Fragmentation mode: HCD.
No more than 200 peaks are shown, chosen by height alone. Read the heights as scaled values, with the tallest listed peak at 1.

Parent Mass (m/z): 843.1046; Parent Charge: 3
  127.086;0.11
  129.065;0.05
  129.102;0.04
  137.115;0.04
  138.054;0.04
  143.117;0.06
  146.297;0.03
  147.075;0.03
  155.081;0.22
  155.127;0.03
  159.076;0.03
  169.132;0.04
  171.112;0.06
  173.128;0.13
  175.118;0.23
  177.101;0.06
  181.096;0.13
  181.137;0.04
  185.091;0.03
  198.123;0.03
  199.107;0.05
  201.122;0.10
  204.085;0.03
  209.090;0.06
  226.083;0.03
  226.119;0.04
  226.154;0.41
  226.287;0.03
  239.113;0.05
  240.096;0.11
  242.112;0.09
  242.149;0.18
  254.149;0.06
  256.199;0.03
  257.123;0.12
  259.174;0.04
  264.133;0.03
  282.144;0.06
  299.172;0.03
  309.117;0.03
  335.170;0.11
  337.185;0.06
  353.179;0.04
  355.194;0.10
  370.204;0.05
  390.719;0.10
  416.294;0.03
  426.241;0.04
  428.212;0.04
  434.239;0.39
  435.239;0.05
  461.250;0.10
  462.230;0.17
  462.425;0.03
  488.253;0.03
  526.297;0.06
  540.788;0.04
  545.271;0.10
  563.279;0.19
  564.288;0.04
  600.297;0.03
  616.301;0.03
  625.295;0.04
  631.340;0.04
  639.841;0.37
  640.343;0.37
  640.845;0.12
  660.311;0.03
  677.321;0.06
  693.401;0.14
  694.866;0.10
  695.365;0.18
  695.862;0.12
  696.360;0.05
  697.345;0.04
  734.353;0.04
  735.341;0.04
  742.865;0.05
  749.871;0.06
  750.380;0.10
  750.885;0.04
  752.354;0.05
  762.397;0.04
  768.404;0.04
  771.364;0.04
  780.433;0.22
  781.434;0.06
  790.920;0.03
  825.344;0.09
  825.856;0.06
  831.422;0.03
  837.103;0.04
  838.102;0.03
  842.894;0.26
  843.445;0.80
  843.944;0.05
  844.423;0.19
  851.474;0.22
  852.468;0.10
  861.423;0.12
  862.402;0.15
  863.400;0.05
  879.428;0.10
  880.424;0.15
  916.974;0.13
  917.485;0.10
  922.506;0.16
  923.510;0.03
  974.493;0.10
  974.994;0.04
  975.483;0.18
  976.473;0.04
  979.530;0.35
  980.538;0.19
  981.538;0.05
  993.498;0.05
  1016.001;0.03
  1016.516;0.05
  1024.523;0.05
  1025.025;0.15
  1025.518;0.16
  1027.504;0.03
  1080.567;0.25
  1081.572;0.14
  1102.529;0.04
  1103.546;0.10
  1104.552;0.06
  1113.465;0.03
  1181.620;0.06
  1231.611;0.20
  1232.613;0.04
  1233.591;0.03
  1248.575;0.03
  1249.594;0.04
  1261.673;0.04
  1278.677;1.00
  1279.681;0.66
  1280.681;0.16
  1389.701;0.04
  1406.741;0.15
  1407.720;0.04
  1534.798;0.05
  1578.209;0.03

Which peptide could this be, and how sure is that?
QPGPVTN[Deamidated]GQLQQPTTGAASGGYIKR
Chance of being right: 99%

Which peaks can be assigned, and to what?
y13 = 1278.677; y13 iso1 = 1279.681; y13(2+) = 639.841; y13(2+) iso1 = 640.343; y10 = 979.530; y11 = 1080.567; y1 = 175.118; int. PG = 155.081; y8 = 851.474; y7 = 780.433; b12-H2O = 1231.611; b6-NH3 = 563.279; y10 iso1 = 980.538; y14-NH3(2+) = 695.365; b10-H2O = 975.483; int. QL = 242.149; b5-NH3 = 462.230; y9 = 922.506; y20(2+) iso1 = 1025.518; y13 iso2 = 1280.681; b9 = 880.424; b9-H2O = 862.402; y14 = 1406.741; y20(2+) = 1025.025; y11 iso1 = 1081.572; y6 = 693.401; int. VT-CO = 173.128; int. PT-H2O = 181.096; y18(2+) = 916.974; y13(2+) iso2 = 640.845; y14-NH3(2+) iso1 = 695.862; int. QQ = 257.123; int. PG-CO = 127.086; int. VT = 201.122; y7(2+) = 390.719; int. GPVT = 355.194; y19(2+) = 974.493; b5-H2O = 461.250; y14-H2O(2+) = 694.866; b11-H2O = 1103.546; y12 = 1181.620; b11-H2O iso1 = 1104.552; int. PT-CO = 171.112; b2-NH3 = 209.090; y7 iso1 = 781.434; b7-H2O = 677.321; int. GPV = 254.149; int. PT = 199.107; y20-NH3(2+) = 1016.516; y10 iso2 = 981.538; y14-NH3(2+) iso2 = 696.360; int. GA = 129.065; b9-H2O iso1 = 863.400; b8 = 752.354; y15 = 1534.798; int. QLQ = 370.204; b10 = 993.498; b8-NH3 = 735.341; y19(2+) iso1 = 974.994; b10-NH3 = 976.473; parent-H2O(3+) = 837.103; b8-H2O = 734.353; b12-H2O iso1 = 1232.613; y11(2+) = 540.788; int. QPTT = 428.212; b2 = 226.119; b12 = 1249.594; y8(2+) = 426.241; y14-NH3 = 1389.701; y20-H2O(2+) = 1016.001; y9 iso1 = 923.510; y3 = 416.294; a2 = 198.123; int. GQL = 299.172; int. TG = 159.076

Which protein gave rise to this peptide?
Synaptosomal-associated protein 23 (SNAP23, O00161), residues 118 to 142.